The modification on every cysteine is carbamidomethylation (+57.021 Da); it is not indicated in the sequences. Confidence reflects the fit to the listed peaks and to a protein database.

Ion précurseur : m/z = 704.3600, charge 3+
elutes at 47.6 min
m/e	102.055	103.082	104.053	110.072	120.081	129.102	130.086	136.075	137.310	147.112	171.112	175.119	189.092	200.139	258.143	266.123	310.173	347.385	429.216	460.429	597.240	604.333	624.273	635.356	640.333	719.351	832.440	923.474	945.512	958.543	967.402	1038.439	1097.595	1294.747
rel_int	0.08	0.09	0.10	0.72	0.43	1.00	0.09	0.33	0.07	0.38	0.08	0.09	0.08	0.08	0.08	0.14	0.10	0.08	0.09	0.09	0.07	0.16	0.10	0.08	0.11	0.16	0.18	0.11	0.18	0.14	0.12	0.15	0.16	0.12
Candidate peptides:
1. HQATGELDDAKIIDGLTGEK	highly likely
Error: +1.9 ppm
Bond coverage: 9 of 19
Protein match: von Willebrand factor A domain-containing protein 8 (VWA8, A3KMH1)
Position in protein: 1673-1692
Species: Homo sapiens
Peak assignments: 102.055 is immonium E, 110.072 is immonium H, 129.102 is y1-H2O, 130.086 is y1-NH3, 147.112 is y1, 171.112 is internal-GL, 200.139 is internal-AK, 258.143 is y2-H2O, 266.123 is b2, 604.333 is y6, 624.273 is b6, 719.351 is y7, 832.440 is y8, 923.474 is y18^2, 945.512 is y9, 967.402 is b9, 1038.439 is b10

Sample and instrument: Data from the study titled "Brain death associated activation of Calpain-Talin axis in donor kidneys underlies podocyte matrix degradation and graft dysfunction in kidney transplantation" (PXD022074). The sample was taken from Homo sapiens. Recorded for this sample: run type: fraction series; material: kidney cortex biopsy, pooled; fraction: gel slice 06. Digested with trypsin. The mass spectrometer used for acquisition was Q Exactive HF.